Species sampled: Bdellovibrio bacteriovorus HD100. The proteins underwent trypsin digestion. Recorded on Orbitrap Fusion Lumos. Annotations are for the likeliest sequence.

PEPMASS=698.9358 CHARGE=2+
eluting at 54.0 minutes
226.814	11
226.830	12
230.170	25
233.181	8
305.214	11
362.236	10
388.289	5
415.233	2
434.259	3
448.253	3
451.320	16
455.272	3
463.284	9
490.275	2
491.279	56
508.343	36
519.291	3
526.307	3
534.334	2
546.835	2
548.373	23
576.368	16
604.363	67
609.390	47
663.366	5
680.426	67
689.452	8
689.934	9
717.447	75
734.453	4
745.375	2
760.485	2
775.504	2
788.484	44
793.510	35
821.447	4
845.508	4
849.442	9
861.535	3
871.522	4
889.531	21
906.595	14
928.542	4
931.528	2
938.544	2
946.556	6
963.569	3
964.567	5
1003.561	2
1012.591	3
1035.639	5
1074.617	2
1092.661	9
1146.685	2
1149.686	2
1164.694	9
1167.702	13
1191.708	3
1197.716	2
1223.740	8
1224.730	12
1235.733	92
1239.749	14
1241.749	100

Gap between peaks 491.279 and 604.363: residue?
The gap comes to 113.084. The residue that fits is leucine or isoleucine (L/I), residue mass 113.084.

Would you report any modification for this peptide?
Yes, this peptide has a TMTpro tag on the N-terminus and a TMTpro tag on K8.

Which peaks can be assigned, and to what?
451.32 (y1); 508.34 (y2); 609.39 (y3); 680.43 (y4); 793.51 (y5); 906.60 (y6); 1035.64 (y7); 362.24 (b1); 491.28 (b2); 604.36 (b3); 717.45 (b4); 788.48 (b5); 889.53 (b6); 946.56 (b7); 775.50 (y5-18); 871.52 (b6-18); 928.54 (b7-18); 463.28 (a2); 576.37 (a3); 689.45 (a4); 760.49 (a5); 861.54 (a6); 689.93 (parent-18^2); 305.21 (intact tag)

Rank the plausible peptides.
(+304.21)-GEIIATGK(+304.21) (firm, 99%)